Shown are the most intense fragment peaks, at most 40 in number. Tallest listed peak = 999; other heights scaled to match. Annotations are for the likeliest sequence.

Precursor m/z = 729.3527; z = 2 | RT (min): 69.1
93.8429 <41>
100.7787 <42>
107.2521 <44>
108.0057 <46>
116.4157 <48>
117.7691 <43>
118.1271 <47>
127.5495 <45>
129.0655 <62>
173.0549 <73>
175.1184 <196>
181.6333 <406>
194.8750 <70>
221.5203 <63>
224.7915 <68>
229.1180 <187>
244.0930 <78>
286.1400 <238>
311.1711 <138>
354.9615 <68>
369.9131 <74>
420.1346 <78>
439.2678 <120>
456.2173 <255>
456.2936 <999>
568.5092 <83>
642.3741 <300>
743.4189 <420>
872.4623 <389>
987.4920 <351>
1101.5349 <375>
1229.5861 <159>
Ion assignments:
y1 +R	175.1184
y4 +PAI	456.2936
y5 +W	642.3741
y6 +T	743.4189
y7 +E	872.4623
y8 +D	987.4920
y9 +N	1101.5349
y11 +GA	1229.5861
b2 +LD	229.1180
b3 +G	286.1400
y4-NH3	439.2678
int GA	129.0655
int DG	173.0549
int DGA	244.0930
Peptide matches:
- LDGANDETWPAIR | 99%
PTMs: none
Molecular formula: C63H96N18O22
Bonds covered: 9 of 12
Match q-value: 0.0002
Observed mass: 1456.691 Da
Cleavage: one end was not made by the enzyme
Order taken from the database: L1-D2, P10-I12

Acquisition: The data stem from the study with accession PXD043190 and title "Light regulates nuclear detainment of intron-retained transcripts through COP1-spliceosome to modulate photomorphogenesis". Sample species: Arabidopsis thaliana. Experimental condition: genotype: DCS2 overexpression (YFP tag); treatment: immunoprecipitation bait DCS2 (YFP tag). The protein sample was treated with trypsin for digestion. Precursors were fragmented using HCD; instrument: Orbitrap Fusion.